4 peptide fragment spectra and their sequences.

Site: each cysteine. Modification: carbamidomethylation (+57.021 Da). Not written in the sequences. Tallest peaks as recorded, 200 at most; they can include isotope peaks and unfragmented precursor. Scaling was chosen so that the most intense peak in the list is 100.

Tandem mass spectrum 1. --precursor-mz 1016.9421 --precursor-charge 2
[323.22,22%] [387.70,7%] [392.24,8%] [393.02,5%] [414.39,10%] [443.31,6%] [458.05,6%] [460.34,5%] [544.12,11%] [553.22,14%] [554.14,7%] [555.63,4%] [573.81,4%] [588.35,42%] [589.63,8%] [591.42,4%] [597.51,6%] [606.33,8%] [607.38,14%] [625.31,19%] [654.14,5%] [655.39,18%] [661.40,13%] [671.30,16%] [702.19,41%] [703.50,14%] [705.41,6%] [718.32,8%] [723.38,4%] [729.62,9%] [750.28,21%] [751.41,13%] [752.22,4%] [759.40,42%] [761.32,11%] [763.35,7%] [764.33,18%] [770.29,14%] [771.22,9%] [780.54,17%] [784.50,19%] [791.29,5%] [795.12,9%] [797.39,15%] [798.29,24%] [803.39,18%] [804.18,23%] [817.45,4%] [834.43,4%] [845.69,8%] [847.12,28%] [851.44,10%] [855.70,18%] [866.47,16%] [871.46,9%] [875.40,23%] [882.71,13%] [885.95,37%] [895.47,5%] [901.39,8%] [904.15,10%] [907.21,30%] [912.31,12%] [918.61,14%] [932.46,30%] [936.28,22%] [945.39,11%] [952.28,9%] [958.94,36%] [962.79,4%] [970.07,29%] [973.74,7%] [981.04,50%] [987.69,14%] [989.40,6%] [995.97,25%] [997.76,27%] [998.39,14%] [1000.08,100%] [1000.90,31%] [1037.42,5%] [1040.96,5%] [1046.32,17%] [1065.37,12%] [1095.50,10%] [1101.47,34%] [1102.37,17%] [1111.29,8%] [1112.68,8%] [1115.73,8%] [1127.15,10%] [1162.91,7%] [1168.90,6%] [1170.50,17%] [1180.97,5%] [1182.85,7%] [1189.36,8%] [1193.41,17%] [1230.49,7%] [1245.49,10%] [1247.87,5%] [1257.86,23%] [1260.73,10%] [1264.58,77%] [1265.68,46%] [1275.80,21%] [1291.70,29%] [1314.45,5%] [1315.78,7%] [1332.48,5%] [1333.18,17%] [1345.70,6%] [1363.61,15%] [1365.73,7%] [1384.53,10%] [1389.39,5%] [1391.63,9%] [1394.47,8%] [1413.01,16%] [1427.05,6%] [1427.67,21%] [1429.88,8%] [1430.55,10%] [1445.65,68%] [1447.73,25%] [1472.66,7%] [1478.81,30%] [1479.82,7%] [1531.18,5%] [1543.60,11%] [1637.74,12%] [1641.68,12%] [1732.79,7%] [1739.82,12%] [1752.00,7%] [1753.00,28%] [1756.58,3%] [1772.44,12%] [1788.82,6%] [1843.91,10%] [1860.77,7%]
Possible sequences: {"IYDYDVYNDLGNPDNDK": "99%"}
Molecular formula: C89H125N21O34 | Theoretical neutral mass: 2031.8698 Da | Matched intensity: 23%
Matched peaks:
ion	m/z
y5	588.35
y6	702.19
y7	759.40
y10	1101.47
y11	1264.58
y12	1363.61
y13	1478.81
y14	1641.68
b3	392.24
b7	932.46
b12	1445.65
y12-H2O	1345.70
b12-H2O	1427.67
y10 isotope	1102.37
y11 isotope	1265.68
y13 isotope	1479.82

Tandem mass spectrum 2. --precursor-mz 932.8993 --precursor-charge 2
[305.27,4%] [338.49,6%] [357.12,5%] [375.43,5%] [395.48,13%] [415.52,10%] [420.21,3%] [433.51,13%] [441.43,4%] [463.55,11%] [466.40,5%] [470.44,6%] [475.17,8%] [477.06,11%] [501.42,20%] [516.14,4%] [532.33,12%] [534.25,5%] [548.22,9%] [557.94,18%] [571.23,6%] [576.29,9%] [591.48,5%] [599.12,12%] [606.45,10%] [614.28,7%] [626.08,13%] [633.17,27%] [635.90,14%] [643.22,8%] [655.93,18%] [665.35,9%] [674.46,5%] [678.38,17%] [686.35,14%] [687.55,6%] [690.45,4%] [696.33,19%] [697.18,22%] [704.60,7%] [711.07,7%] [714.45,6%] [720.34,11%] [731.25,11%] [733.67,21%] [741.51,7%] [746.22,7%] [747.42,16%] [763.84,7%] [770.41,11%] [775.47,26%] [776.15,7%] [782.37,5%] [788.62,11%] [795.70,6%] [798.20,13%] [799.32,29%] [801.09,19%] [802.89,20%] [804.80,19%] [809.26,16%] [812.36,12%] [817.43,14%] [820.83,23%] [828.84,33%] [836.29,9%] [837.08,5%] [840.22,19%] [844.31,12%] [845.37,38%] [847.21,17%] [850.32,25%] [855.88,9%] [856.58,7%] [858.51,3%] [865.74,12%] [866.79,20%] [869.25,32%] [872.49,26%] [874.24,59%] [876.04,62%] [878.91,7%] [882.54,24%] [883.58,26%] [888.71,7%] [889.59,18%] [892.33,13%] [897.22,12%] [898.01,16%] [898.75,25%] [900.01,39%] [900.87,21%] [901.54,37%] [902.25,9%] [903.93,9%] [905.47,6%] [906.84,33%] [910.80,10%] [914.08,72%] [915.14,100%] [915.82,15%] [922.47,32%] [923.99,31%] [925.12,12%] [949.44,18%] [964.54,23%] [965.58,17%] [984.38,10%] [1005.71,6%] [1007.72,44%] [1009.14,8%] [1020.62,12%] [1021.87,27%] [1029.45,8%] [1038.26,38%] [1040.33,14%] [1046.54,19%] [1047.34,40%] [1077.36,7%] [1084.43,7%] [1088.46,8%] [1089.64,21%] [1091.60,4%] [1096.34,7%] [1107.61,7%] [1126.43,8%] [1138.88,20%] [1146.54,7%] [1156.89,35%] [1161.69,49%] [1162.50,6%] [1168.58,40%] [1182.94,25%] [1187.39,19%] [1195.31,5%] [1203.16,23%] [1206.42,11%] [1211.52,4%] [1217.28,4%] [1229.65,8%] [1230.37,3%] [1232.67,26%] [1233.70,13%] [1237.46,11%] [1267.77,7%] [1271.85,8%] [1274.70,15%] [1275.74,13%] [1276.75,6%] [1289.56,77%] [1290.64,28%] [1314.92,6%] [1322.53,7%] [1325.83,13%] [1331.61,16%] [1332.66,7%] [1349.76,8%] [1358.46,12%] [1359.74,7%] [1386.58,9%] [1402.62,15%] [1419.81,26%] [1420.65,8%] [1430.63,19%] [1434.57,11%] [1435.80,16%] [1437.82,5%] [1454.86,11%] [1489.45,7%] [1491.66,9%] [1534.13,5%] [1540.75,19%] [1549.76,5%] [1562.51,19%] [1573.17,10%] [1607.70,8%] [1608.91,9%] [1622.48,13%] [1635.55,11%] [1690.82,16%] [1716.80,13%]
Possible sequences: {"DTVM[Oxidation]LGADYYETDAER": "99%"}
Molecular formula: C78H117N19O32S | Theoretical neutral mass: 1863.7833 Da | Matched intensity: 17%
Matched peaks:
ion	m/z
y3	375.43
y5	591.48
y6	720.34
y7	883.58
y8	1046.54
y9	1161.69
y10	1232.67
y11	1289.56
y12	1402.62
y13	1549.76
y13++	775.47
b5	576.29
b6	633.17
b11	1274.70
b15	1690.82
b7-H2O	686.35
b9-H2O	964.54
precursor-H2O++	923.99
b7-H2O isotope	687.55
b9-H2O isotope	965.58
y9 isotope	1162.50
y10 isotope	1233.70
b11 isotope	1275.74
y11 isotope	1290.64

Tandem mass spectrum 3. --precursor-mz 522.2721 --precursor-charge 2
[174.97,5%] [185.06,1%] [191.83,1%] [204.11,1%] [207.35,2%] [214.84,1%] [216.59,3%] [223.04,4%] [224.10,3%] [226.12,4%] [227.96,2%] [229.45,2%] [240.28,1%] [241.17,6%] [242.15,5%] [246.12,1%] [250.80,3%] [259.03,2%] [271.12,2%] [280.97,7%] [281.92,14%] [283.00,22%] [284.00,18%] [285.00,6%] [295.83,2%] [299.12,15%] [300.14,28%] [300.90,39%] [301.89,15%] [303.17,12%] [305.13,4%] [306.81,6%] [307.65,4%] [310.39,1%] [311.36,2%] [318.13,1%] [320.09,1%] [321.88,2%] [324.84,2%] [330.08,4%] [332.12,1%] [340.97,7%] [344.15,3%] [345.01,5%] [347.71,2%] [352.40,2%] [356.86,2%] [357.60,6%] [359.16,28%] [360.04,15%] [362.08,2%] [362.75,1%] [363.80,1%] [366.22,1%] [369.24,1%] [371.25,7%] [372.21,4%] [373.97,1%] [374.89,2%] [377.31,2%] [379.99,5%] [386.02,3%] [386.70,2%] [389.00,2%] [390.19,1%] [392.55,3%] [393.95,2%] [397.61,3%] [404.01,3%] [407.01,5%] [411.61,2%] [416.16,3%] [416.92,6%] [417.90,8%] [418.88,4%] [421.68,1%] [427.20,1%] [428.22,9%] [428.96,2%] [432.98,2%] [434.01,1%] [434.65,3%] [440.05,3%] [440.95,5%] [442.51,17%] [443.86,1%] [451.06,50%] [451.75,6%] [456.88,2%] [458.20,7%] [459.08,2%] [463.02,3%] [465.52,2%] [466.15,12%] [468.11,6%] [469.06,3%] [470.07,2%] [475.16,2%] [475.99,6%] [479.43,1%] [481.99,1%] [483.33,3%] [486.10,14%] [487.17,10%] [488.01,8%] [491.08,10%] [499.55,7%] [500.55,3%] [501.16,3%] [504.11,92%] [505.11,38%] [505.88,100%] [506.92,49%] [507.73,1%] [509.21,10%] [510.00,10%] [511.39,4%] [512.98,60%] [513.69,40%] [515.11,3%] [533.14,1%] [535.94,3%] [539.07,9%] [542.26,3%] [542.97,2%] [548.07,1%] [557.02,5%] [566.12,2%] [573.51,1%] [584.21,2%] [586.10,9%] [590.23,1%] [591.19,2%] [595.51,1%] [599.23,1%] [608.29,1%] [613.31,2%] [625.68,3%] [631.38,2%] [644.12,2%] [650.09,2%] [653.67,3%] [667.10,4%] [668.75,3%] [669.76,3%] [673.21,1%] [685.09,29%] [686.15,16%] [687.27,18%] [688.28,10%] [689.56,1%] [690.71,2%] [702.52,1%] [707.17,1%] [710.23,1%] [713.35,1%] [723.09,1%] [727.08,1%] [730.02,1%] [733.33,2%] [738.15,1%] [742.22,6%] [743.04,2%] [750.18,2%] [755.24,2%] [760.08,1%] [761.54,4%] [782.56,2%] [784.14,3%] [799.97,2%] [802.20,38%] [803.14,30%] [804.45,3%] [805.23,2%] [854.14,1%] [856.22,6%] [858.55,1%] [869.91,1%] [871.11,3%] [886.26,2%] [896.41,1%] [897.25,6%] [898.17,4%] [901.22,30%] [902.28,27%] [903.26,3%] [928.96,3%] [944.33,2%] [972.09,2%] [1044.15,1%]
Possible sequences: {"AAVDTVQPDK": "99%"}
Molecular formula: C44H74N12O17 | Theoretical neutral mass: 1042.5295 Da | Matched intensity: 23%
Matched peaks:
ion	m/z
y3	359.16
y5	586.10
y6	687.27
y7	802.20
y8	901.22
y8++	451.06
b5	458.20
b7	685.09
b9	897.25
b5-H2O	440.05
b6-H2O	539.07
precursor-H2O++	512.98
b5 isotope	459.08
b7 isotope	686.15
y6 isotope	688.28

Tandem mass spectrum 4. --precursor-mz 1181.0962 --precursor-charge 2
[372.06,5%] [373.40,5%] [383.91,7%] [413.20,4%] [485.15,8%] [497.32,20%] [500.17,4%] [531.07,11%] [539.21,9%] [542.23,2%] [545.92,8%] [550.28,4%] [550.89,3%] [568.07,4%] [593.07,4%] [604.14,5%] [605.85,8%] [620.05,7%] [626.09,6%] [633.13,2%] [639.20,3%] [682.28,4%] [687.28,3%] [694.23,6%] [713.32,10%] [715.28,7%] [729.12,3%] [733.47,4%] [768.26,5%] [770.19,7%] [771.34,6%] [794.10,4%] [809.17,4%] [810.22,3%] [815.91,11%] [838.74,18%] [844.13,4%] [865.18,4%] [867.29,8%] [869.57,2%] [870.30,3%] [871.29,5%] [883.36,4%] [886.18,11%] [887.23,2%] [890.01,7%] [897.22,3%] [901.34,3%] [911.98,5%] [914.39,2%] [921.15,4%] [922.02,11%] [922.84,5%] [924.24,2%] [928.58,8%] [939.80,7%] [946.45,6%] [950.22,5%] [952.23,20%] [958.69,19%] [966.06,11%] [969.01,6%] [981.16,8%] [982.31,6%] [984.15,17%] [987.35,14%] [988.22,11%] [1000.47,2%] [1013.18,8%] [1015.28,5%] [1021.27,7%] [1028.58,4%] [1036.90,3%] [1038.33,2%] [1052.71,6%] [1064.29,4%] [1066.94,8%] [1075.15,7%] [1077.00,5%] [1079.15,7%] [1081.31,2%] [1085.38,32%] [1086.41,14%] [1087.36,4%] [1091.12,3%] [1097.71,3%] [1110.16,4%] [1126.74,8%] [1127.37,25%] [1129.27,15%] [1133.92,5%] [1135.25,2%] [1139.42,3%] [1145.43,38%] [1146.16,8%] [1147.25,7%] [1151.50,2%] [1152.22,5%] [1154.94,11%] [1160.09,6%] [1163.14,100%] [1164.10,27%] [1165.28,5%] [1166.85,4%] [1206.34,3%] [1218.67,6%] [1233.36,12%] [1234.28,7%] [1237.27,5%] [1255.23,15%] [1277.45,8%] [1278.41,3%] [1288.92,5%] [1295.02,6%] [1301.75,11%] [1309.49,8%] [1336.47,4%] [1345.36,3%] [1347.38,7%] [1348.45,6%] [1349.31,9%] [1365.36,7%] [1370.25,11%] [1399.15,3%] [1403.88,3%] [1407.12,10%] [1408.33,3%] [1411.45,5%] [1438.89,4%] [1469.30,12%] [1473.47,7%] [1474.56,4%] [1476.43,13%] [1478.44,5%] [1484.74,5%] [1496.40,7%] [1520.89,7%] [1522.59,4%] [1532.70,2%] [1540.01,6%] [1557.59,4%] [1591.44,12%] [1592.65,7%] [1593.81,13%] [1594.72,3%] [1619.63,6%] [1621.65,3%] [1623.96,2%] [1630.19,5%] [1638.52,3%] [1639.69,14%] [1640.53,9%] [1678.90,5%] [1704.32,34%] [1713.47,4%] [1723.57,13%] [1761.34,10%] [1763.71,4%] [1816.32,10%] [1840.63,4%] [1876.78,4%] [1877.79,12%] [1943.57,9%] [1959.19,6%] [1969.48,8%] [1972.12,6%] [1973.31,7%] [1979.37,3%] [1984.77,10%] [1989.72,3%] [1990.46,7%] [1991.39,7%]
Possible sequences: {"SDLASAIIDGADFSDAVLDLPQK": "90%"}
Molecular formula: C103H165N25O38 | Theoretical neutral mass: 2360.1747 Da | Matched intensity: 9%
Matched peaks:
ion	m/z
y3	372.06
y4	485.15
y6	713.32
y8	883.36
y10	1085.38
b9	886.18
b12	1129.27
b15	1478.44
b19	1876.78
b20	1989.72
b9 isotope	887.23
y10 isotope	1086.41

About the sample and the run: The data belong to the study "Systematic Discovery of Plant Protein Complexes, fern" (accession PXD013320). The material is from Ceratopteris richardii. Enzymatic digestion was performed using trypsin. The experiment used Orbitrap Fusion as its mass spectrometer. The fragment scans are low resolution (about ±0.5 m/z).